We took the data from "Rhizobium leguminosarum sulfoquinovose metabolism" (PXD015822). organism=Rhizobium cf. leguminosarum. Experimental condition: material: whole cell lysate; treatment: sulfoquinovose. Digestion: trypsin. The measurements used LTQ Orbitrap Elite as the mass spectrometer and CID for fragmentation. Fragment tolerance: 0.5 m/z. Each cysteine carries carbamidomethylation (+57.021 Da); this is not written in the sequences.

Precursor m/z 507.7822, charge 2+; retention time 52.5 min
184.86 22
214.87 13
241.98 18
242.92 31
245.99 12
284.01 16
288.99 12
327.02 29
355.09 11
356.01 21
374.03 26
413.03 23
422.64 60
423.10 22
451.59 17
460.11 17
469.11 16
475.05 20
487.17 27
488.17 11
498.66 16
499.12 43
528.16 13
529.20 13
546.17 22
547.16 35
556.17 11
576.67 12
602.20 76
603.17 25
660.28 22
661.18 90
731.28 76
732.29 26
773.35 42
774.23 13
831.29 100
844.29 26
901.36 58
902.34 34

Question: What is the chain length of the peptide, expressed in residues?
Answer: Peptide length = 9 residues.

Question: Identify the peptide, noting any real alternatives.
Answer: {"IGLEDLQAR": "99%"}

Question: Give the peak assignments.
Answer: 602.20 is y5, 731.28 is y6, 422.64 is y7^2+, 901.36 is y8, 499.12 is parent-H2O^2+, 902.34 is y8 isotope, 487.17 is y4, 374.03 is y3, 732.29 is y6 isotope, 844.29 is y7, 603.17 is y5 isotope, 413.03 is b4, 356.01 is y3-H2O, 284.01 is b3, 528.16 is b5, 245.99 is y2, 488.17 is y4 isotope